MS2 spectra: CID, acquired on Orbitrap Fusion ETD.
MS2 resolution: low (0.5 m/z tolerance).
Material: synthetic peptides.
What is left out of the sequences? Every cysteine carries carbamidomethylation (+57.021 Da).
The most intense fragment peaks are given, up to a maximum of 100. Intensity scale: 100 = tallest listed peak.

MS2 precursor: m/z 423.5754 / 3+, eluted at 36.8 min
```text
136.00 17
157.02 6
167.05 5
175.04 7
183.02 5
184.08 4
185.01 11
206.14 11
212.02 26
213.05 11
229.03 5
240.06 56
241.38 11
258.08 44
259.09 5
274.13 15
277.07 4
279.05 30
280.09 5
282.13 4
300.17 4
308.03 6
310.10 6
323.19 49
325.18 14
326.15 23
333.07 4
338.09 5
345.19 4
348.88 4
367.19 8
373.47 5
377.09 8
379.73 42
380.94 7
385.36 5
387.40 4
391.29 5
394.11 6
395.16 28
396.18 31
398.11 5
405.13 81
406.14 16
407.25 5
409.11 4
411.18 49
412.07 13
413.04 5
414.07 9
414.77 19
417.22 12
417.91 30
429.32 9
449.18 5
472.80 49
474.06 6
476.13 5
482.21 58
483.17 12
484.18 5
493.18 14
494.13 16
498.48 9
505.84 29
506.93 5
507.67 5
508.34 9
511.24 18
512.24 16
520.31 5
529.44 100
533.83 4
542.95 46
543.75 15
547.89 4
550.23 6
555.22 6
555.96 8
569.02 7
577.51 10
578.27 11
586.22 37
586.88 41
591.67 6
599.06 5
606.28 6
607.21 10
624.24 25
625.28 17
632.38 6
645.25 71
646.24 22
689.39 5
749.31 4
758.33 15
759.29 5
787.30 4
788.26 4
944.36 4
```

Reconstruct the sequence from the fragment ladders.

With m/z 423.5754 and charge 3+, the precursor has a neutral mass of 1267.704 Da.

Reading from the C-terminal end, the y series starts at water plus a proton (19.018):
y1 175.04: +156.02 = R
y2 274.13: +99.09 = V
y3 411.18: +137.05 = H
y4 482.21: +71.03 = A
y5 645.25: +163.04 = Y
y6 758.33: +113.08 = L/I
Step from the final y ion to the whole peptide (MH+): 510.38 = an unread stretch

b-ion series, N-terminus onward, starting at 1.007 (a proton):
b2 212.02: +211.01 = a gap (could be N + P, in either order)
b3 325.18: +113.16 = L/I
b(n) 511.24: +186.06 = a gap (could be W, or A + D, or E + G, or S + V, in either order)
b(n) 624.24: +113.00 = L/I
b(n) 787.30: +163.06 = Y

That gives <211.01>L<186.06>LYAHVR; these steps do not settle the rest. Read L as L or I.

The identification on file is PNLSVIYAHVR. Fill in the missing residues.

- PN: calculated 211.096, observed 211.01
- SV: calculated 186.100, observed 186.06
Peptide mass: 1267.704 Da (calculated).

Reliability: high
Ion assignments:
Y immonium: 136.00
y1-H2O: 157.02
y1: 175.04
y3(2+): 206.14
b2: 212.02
y2: 274.13
y5(2+): 323.19
b3: 325.18
y6(2+): 379.73
b4-NH3: 395.16
y3: 411.18
y7(2+): 429.32
y8(2+): 472.80
y4: 482.21
y4 isotope: 483.17
b5-H2O: 493.18
b9(2+): 498.48
b5: 511.24
y9(2+): 529.44
y10(2+): 586.22
b6-H2O: 606.28
b6: 624.24
y5: 645.25
y5 isotope: 646.24
y6: 758.33
y6 isotope: 759.29
b7: 787.30